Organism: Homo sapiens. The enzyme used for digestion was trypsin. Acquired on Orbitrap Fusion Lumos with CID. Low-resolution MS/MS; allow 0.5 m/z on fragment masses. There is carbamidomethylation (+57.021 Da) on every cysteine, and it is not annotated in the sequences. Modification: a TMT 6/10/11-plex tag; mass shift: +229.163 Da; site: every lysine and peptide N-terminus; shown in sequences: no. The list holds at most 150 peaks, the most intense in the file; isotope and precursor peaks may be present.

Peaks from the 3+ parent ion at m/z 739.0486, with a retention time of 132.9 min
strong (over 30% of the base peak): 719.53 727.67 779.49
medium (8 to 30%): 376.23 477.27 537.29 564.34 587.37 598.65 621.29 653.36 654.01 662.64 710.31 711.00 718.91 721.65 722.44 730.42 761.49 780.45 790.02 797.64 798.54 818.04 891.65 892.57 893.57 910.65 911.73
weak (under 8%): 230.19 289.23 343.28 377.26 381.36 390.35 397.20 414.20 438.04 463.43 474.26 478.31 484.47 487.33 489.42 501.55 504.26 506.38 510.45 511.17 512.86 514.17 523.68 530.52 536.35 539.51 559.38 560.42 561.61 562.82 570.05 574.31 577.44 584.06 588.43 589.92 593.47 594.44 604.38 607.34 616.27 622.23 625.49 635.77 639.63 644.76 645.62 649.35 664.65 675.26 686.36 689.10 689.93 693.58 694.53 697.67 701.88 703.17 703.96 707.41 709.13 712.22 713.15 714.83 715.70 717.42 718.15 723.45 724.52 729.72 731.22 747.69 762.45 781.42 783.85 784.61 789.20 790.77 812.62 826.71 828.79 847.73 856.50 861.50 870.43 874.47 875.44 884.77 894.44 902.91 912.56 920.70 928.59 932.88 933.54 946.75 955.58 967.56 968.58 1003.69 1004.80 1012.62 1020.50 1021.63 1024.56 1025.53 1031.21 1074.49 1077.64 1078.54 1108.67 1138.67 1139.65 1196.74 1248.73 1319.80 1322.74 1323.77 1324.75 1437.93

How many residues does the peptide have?
Its length is 20 residues.

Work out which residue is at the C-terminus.
R (arginine).

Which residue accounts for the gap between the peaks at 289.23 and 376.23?
Here the gap is 87.00, a match for serine (S) with its residue mass of 87.03.

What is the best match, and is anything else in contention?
{"IYSFGLGGNGQLGTGSTSNR": 0.99}

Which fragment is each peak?
* 289.23 = y_2
* 343.28 = b_1
* 376.23 = y_3
* 377.26 = y_3 M+1
* 477.27 = y_4
* 478.31 = y_4 M+1
* 506.38 = b_2
* 564.34 = y_5
* 587.37 = y_12-H2O²⁺
* 593.47 = b_3
* 598.65 = b_10²⁺
* 621.29 = y_6
* 622.23 = y_6 M+1
* 653.36 = y_14²⁺ or b_11-H2O²⁺
* 662.64 = b_11²⁺
* 710.31 = y_15²⁺ or b_12-H2O²⁺
* 718.91 = b_12²⁺
* 722.44 = y_7
* 761.49 = y_8-H2O
* 779.49 = y_8
* 780.45 = y_8 M+1
* 797.64 = b_5
* 892.57 = y_9
* 893.57 = y_9 M+1
* 910.65 = b_6
* 911.73 = b_17-H2O²⁺
* 967.56 = b_7
* 1077.64 = y_11
* 1138.67 = b_9
* 1248.73 = y_13
* 1323.77 = b_11

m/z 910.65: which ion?
The peak at m/z 910.65 is the ion b_6, which here means the first 6 residues (IYSFGL), charge 1+.

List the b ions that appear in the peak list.
b1, b2, b3, b5, b6, b7, b9, b10, b11 and b12.

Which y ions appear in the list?
y2, y3, y4, y5, y6, y7, y8, y9, y11 and y13.

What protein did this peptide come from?
Probable E3 ubiquitin-protein ligase HERC4 (HERC4, Q5GLZ8), residues 316 to 335.